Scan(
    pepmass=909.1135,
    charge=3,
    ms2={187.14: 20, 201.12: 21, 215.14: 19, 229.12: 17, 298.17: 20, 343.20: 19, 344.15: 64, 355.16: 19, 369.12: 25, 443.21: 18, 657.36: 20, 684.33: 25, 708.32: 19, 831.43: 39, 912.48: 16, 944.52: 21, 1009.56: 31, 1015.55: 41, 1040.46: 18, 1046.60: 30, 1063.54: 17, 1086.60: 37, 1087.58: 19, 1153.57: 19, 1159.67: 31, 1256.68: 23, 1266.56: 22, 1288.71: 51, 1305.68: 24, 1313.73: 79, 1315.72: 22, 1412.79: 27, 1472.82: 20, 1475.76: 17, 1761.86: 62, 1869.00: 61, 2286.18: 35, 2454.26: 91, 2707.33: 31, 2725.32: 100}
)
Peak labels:
b3 369.12
y16²⁺ 912.48
y9 1009.56
b18²⁺ 1040.46
b11 1266.56
y20 2286.18
y22 2454.26
parent 2725.32
Top candidate: C[Carbamidomethyl]Q[Ammonia-loss]PAGEYLHQVIEAHTDFILATTK, 35%
Precursor neutral mass: 2724.319 Da

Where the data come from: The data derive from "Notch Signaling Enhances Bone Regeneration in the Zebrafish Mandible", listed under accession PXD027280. The sample material stems from Danio rerio. Proteins were digested with trypsin. The instrument in this experiment was Q Exactive HF. Processing: isotope clusters collapsed and converted to charge 1; other peaks left as measured.